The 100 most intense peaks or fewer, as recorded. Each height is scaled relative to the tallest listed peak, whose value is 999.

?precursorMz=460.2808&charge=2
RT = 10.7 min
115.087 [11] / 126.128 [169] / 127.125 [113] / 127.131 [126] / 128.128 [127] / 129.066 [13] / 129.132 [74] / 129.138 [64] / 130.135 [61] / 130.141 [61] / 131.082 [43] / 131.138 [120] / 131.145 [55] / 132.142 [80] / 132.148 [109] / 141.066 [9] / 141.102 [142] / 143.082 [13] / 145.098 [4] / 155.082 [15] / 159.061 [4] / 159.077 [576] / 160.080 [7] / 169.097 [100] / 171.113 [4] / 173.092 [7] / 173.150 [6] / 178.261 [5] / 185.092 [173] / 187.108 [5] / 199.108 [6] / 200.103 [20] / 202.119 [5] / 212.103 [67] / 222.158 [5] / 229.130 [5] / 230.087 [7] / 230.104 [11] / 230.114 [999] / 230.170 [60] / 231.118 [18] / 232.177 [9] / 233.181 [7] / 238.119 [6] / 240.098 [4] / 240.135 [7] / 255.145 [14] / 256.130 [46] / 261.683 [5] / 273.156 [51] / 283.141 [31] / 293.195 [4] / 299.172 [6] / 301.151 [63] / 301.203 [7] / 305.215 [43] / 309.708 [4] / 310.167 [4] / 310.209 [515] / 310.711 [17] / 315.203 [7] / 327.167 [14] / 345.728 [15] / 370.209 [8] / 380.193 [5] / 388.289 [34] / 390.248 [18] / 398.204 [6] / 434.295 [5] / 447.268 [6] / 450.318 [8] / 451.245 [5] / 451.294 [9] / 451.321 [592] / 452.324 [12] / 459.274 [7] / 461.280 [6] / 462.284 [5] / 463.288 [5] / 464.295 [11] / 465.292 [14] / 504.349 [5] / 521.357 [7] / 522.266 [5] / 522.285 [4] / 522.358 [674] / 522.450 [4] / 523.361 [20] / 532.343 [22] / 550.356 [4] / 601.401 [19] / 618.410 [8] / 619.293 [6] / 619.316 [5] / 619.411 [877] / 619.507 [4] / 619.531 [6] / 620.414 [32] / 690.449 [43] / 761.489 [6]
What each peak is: 451.321 y1+ +K[TMTpro] | 522.358 y2+ +A | 619.411 y3+ +P | 690.449 y4+ +A | 345.728 y4++ | 761.489 y5+ +A | 159.077 b2+ +TG | 230.114 b3+ +A | 301.151 b4+ +A | 398.204 b5+ +P | 434.295 y1-NH3+ | 504.349 y2-H2O+ | 601.401 y3-H2O+ | 141.066 b2-H2O+ | 212.103 b3-H2O+ | 283.141 b4-H2O+ | 380.193 b5-H2O+ | 202.119 a3+ | 273.156 a4+ | 370.209 a5+ | 115.087 int. AA-CO | 129.066 int. GA | 141.102 int. AP-CO | 143.082 int. AA | 169.097 int. AP | 200.103 int. GAA | 240.135 int. AAP | 305.215 intact tag | 126.128 reporter ion | 127.125 reporter ion | 127.131 reporter ion | 128.128 reporter ion | 129.132 reporter ion | 129.138 reporter ion | 130.135 reporter ion | 130.141 reporter ion | 131.138 reporter ion | 131.145 reporter ion | 132.142 reporter ion | 132.148 reporter ion | 160.080 b2+ M+1 | 231.118 b3+ M+1 | 452.324 y1+ M+1 | 523.361 y2+ M+1 | 620.414 y3+ M+1
Proposed peptides:
  TGAAPAK[TMTpro] (98%)
Elemental formula: C34[13C]7H71N9[15N]2O12; Calculated mass: 918.5459 Da; Precursor error: +1.2 ppm; Explained intensity: 82%; Backbone bonds with an ion: 5 of 6; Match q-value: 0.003; Protein match: Dihydrolipoyllysine-residue succinyltransferase component of 2-oxoglutarate dehydrogenase complex, mitochondrial (Dlst, Q9D2G2); Organism: Mus musculus; Measured neutral mass: 918.547 Da

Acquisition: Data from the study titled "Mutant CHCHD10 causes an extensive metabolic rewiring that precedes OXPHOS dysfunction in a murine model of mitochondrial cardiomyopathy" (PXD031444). Sample origin: Mus musculus. Sample details: material: heart. The proteins underwent trypsin digestion. Fragment spectra were generated by HCD and measured on Orbitrap Fusion Lumos.